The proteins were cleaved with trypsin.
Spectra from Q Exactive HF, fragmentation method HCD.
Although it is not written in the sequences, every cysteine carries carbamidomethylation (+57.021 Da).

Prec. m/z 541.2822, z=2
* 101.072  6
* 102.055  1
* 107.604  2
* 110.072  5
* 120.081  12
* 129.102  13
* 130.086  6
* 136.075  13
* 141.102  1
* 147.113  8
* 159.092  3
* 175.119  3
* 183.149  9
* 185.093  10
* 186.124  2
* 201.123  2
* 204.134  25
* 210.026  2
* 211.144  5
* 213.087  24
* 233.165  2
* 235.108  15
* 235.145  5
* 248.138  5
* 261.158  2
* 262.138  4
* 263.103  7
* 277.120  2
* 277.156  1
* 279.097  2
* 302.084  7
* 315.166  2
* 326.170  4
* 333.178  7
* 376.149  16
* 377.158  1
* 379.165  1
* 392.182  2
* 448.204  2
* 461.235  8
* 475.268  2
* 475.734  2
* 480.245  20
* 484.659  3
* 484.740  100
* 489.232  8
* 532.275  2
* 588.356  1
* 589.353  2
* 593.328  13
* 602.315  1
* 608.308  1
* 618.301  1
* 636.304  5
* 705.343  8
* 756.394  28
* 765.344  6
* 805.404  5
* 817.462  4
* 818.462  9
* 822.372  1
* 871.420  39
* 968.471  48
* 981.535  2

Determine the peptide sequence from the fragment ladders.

The neutral mass calculated from the precursor m/z 541.2822 and charge 2+ is 1080.550 Da.

y series, read from the C-terminus, starting from water plus a proton (19.018):
y1 147.113: +128.095 = K
y2 204.134: +57.021 = G
y3 333.178: +129.044 = E
y4 480.245: +147.067 = F
y5 593.328: +113.083 = L/I
y6 756.394: +163.066 = Y
y7 871.420: +115.026 = D
y8 968.471: +97.051 = P
How far from the last y ion to MH+? 113.09 = L/I

Series: b; read from: N-terminus; start: a proton (1.007):
b2 211.144: +210.137 = a gap consistent with L/I + P
b3 326.170: +115.026 = D
b4 489.232: +163.062 = Y
b5 602.315: +113.083 = L/I

Peptide matched to the spectrum: IPDYLFEGK, computed mass 1080.549 Da. These steps cannot tell L from I.

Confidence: 99%
Peak identities: 147.113 y1+, 204.134 y2+, 333.178 y3+, 480.245 y4+, 593.328 y5+, 756.394 y6+, 871.420 y7+, 968.471 y8+, 484.740 y8++, 211.144 b2+, 326.170 b3+, 489.232 b4+, 602.315 b5+, 129.102 y1-H2O+, 130.086 y1-NH3+, 186.124 y2-H2O+, 315.166 y3-H2O+, 475.734 y8-H2O++, 183.149 a2+, 532.275 parent-H2O++, 185.093 internal PD-CO, 213.087 internal PD, 233.165 internal LF-CO, 261.158 internal LF, 277.120 internal FE, 277.156 internal YL, 279.097 internal DY, 376.149 internal PDY, 392.182 internal DYL, 636.304 internal PDYLF, 765.344 internal PDYLFE, 102.055 imm. E, 120.081 imm. F, 136.075 imm. Y